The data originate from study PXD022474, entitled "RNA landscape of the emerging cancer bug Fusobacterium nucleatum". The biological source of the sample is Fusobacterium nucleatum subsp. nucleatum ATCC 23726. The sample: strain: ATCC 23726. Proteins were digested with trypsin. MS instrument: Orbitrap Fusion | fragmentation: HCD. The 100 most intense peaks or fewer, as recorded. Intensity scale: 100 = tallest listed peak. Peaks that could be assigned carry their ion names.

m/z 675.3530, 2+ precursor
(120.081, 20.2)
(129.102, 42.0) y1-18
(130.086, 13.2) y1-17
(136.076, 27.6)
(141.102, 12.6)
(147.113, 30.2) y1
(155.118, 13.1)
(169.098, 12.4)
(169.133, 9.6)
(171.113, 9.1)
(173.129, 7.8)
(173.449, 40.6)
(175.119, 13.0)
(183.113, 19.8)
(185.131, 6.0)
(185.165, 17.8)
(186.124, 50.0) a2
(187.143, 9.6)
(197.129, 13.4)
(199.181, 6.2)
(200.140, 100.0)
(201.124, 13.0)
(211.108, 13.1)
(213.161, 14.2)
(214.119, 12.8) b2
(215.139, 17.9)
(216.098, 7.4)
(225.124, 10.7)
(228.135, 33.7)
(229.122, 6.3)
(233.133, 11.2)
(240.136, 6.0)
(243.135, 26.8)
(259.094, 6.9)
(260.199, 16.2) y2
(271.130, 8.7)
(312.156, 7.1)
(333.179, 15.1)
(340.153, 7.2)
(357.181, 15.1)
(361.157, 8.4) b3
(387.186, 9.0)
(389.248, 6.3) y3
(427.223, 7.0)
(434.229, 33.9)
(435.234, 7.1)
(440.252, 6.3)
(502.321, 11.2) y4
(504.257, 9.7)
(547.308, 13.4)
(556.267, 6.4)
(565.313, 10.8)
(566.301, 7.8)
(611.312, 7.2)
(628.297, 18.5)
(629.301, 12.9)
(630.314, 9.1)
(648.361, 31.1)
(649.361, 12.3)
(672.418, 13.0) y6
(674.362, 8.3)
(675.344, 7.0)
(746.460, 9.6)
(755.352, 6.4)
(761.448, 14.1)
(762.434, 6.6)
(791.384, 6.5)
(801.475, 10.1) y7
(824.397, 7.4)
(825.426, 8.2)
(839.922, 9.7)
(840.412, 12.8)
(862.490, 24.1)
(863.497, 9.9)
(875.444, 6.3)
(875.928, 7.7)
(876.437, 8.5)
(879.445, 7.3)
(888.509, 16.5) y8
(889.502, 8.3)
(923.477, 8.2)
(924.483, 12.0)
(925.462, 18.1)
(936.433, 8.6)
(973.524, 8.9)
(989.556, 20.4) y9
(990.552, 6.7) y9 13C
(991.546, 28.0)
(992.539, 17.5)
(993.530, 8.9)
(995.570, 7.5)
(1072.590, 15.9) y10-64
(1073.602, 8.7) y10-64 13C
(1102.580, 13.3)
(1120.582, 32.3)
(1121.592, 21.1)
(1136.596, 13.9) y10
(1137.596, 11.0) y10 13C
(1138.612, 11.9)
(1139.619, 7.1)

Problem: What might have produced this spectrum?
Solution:
1. NVM[Oxidation]TSEGILELK: 99%

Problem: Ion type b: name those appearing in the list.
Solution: b2 and b3.

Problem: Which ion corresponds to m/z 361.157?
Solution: Ion: b3. m/z: 361.157. Corresponds to the first 3 residues (NVM), charge 1+.

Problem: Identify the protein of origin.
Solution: Pyridine nucleotide-disulfide oxidoreductase (HMPREF0397_1349, D5RDR4), residues 161 to 172.

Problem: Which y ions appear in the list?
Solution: y1, y2, y3, y4, y6, y7, y8, y9 and y10.